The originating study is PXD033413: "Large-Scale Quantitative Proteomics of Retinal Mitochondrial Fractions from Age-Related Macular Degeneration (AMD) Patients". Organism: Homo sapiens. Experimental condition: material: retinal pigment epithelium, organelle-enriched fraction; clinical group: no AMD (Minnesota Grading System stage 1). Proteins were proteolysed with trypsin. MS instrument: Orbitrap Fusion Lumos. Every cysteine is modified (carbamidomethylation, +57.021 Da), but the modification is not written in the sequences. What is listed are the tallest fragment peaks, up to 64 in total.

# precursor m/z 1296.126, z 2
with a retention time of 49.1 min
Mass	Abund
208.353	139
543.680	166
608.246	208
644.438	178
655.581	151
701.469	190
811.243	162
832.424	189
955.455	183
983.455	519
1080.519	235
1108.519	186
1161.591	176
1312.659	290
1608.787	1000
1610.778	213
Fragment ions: 832.42 y8, 1608.79 y15, 1108.52 y22++, 983.46 b10, 1080.52 b11, 955.46 a10
Assignment: VYLGPGSDGHPYSTQSIQQGSAVSR, low, 60%
Measured neutral mass: 2590.237 Da